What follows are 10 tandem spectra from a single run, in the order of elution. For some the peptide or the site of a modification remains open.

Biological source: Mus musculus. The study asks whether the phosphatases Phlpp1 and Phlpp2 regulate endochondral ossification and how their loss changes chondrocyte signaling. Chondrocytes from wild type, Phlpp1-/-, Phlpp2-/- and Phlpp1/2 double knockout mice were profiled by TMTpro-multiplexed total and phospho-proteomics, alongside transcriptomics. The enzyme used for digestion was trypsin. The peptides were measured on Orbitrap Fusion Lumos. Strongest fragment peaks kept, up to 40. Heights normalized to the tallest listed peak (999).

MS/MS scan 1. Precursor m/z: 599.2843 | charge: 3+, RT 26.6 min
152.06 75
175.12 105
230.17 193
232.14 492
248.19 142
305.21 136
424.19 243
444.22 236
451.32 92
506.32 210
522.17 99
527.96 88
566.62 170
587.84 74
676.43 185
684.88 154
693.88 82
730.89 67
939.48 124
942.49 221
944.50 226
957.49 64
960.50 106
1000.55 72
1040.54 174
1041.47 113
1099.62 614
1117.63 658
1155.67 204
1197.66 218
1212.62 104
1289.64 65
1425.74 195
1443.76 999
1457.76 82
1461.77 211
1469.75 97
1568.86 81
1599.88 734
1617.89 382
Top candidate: [TMTpro]-K[TMTpro]SHS[Phospho]GS[Phospho]PDGR - 0.65; or [TMTpro]-K[TMTpro]S[Phospho]HSGS[Phospho]PDGR - 0.15; or [TMTpro]-K[TMTpro]S[Phospho]HS[Phospho]GSPDGR - 0.10
Same sequence; the site is what is uncertain.
Marked peaks (best match):
- y1, 175.12
- y2, 232.14
- tag ion, 305.21
- y4, 444.22
- parent-H3PO4 3+, 566.62

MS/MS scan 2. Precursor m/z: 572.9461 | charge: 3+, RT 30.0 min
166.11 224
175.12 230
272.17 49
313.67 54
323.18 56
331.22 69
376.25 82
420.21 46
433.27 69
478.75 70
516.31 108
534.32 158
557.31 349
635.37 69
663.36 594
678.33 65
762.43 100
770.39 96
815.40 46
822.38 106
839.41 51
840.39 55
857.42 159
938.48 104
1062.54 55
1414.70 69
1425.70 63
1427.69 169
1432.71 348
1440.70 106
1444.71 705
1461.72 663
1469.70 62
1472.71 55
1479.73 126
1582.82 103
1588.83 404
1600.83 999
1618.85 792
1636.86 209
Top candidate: [TMTpro]-AGTEVSGSS[Phospho]PERR - 0.90; or [TMTpro]-AGTEVSGS[Phospho]SPERR - 0.05
Same sequence; the site is what is uncertain.
Marked peaks (best match):
- y2 2+, 166.11
- y1, 175.12
- y5-H3PO4 2+, 313.67
- y2, 331.22
- b1, 376.25
- b2, 433.27
- y9-H3PO4 2+, 478.75
- b3-H2O, 516.31
- b3, 534.32
- y4, 557.31
- a4, 635.37
- b4, 663.36
- b5, 762.43
- y7-H3PO4, 770.39
- y8-H3PO4, 857.42
- b9-H3PO4, 1062.54

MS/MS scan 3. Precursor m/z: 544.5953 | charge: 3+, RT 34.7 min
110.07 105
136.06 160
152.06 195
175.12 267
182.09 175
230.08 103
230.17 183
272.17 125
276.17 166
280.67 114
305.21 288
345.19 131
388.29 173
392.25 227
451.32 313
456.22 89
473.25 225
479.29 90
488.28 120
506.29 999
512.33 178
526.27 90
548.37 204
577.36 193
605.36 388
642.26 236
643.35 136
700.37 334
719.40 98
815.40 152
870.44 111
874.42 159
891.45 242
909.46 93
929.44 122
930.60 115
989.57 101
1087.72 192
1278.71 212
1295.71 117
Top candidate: [TMTpro]-SNVNDGVAQS[Phospho]TR - 0.95
Marked peaks:
- y1, 175.12
- internal ND, 230.08
- y2, 276.17
- tag ion, 305.21
- y3-H3PO4, 345.19
- b1, 392.25
- y4-H3PO4, 473.25
- b2-H2O, 488.28
- b2, 506.29
- a3, 577.36
- b3, 605.36
- y5, 642.26
- y6-H3PO4, 643.35
- y7-H3PO4, 700.37
- b4, 719.40
- y8-H3PO4, 815.40
- b6-NH3, 874.42
- b6, 891.45
- y9-H3PO4, 929.44

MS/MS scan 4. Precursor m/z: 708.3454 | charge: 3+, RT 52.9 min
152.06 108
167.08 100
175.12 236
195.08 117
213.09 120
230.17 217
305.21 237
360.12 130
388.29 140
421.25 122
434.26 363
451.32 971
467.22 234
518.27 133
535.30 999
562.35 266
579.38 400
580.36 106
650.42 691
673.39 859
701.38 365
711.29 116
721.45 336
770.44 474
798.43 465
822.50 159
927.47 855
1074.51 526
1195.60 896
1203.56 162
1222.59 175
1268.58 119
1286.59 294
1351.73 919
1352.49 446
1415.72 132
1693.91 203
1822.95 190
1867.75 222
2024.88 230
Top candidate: [TMTpro]-ETPS[Phospho]PEM[Oxidation]ETAAQK[TMTpro] - 0.99
Marked peaks:
- tag ion, 305.21
- b1, 434.26
- y1, 451.32
- b2, 535.30
- y2-NH3, 562.35
- y2, 579.38
- y3, 650.42
- b4-H3PO4, 701.38
- y4, 721.45
- b5-H3PO4, 798.43
- y5, 822.50
- b6-H3PO4, 927.47
- b7-H3PO4, 1074.51
- b8-H3PO4, 1203.56

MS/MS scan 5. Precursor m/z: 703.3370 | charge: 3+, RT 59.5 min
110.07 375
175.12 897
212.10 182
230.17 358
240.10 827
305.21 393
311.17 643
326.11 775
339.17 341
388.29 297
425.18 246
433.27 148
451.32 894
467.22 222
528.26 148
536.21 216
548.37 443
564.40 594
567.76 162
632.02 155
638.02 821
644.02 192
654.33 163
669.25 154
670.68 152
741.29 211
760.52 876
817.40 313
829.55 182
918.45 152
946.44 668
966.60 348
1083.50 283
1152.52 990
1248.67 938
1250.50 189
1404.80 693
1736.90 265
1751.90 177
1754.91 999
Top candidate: [TMTpro]-QGS[Phospho]EEEHS[Phospho]PVLK[TMTpro] - 0.99
Marked peaks:
- immonium H, 110.07
- tag ion, 305.21
- b1, 433.27
- y1, 451.32
- y2, 564.40
- parent-H3PO4 3+, 670.68
- y4, 760.52
- b5-H3PO4, 817.40
- y5-H3PO4, 829.55
- b6-H3PO4, 946.44
- y6-H3PO4, 966.60
- b7-H3PO4, 1083.50
- b8-H3PO4, 1250.50

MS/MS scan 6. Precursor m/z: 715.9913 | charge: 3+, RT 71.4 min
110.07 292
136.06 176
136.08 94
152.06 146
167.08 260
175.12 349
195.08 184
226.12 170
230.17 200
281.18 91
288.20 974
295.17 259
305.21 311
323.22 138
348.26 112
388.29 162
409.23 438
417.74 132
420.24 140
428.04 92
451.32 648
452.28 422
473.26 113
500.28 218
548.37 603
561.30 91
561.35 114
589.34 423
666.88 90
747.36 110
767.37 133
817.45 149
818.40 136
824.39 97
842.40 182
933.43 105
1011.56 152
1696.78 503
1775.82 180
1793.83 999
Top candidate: [TMTpro]-FHLDQNM[Oxidation]GSS[Phospho]EPDLR - 0.55; or [TMTpro]-FHLDQNM[Oxidation]GS[Phospho]SEPDLR - 0.40
Same sequence; the site is what is uncertain.
Marked peaks (best match):
- immonium H, 110.07
- y1, 175.12
- y2, 288.20
- b2 2+, 295.17
- tag ion, 305.21
- b4 2+, 409.23
- b1, 452.28
- b5 2+, 473.26
- y4, 500.28
- a2, 561.35
- b2, 589.34
- b4, 817.45
- y8-H3PO4, 842.40

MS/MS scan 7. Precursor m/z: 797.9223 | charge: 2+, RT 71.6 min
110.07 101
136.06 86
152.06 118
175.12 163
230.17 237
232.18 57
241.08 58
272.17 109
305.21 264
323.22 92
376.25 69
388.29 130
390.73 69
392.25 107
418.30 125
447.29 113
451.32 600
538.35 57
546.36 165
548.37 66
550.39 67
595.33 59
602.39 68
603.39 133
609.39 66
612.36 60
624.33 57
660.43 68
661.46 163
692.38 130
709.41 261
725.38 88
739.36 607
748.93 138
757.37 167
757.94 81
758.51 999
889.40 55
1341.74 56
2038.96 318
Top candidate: [TMTpro]-SYS[Phospho]DPPLK[TMTpro] - 0.98
Marked peaks:
- tag ion, 305.21
- b1, 392.25
- y1, 451.32
- b3-H3PO4, 624.33
- y3, 661.46
- b4-H3PO4, 739.36
- parent-H3PO4 2+, 748.93
- y4, 758.51

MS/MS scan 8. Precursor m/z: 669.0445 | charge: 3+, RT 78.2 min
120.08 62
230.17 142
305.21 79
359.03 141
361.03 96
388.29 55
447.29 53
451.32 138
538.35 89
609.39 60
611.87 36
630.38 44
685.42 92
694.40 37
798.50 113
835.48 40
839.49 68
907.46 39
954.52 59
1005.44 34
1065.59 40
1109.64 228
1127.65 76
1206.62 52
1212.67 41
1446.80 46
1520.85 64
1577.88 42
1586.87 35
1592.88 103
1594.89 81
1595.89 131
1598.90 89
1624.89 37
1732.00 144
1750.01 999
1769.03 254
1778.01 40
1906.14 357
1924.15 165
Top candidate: [TMTpro]-SK[TMTpro]S[Phospho]TDIFSK[TMTpro] - 0.55; or [TMTpro]-S[Phospho]K[TMTpro]STDIFSK[TMTpro] - 0.40
Same sequence; the site is what is uncertain.
Marked peaks (best match):
- immonium F, 120.08
- tag ion, 305.21
- b3-H3PO4 2+, 447.29
- y1, 451.32
- y2, 538.35
- b6-H3PO4 2+, 611.87
- y3, 685.42
- y4, 798.50
- b5-H3PO4, 1109.64
- y8-H2O, 1595.89

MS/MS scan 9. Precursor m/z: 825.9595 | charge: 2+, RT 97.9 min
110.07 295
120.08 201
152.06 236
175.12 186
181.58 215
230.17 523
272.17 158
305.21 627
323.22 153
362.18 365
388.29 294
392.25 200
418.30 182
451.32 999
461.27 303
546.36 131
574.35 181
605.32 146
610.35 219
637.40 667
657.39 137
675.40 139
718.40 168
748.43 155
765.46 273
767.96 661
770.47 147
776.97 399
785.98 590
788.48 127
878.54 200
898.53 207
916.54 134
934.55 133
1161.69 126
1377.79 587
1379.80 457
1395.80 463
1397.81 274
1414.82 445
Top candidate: [TMTpro]-SS[Phospho]LTLQWK[TMTpro] - 0.80; or [TMTpro]-SSLT[Phospho]LQWK[TMTpro] - 0.15
Same sequence; the site is what is uncertain.
Marked peaks (best match):
- tag ion, 305.21
- b1, 392.25
- y1, 451.32
- b2-H3PO4, 461.27
- b3-H3PO4, 574.35
- y2, 637.40
- b4-H3PO4, 675.40
- y3-NH3, 748.43
- y3, 765.46
- parent-H3PO4 2+, 776.97
- b5-H3PO4, 788.48
- y4, 878.54
- b6-H3PO4, 916.54
- y7-H3PO4, 1161.69

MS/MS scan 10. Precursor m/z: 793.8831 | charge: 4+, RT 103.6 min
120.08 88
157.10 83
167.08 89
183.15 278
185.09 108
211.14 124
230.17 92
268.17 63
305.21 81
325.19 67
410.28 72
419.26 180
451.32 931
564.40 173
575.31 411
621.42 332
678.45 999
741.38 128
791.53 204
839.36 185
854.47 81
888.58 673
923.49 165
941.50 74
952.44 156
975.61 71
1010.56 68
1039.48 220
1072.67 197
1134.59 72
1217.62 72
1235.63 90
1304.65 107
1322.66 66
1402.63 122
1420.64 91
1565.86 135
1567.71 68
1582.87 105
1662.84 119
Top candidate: [TMTpro]-NSS[Phospho]PS[Phospho]ISPNTSFASDGSPSPLGGIK[TMTpro] - 0.55; or [TMTpro]-NSS[Phospho]PSIS[Phospho]PNTSFASDGSPSPLGGIK[TMTpro] - 0.15; or [TMTpro]-NS[Phospho]SPS[Phospho]ISPNTSFASDGSPSPLGGIK[TMTpro] - 0.15
Same sequence; the site is what is uncertain.
Marked peaks (best match):
- immonium F, 120.08
- internal SP-CO, 157.10
- internal SP-H2O, 167.08
- internal PL-CO, 183.15
- internal SP, 185.09
- internal PL, 211.14
- internal PLG, 268.17
- tag ion, 305.21
- internal PLGG, 325.19
- b1, 419.26
- y1, 451.32
- y2, 564.40
- b3-H3PO4, 575.31
- y3, 621.42
- y4, 678.45
- y5, 791.53
- b5-H3PO4, 839.36
- y6, 888.58
- b6-H3PO4, 952.44
- y7, 975.61
- b7-H3PO4, 1039.48
- y8, 1072.67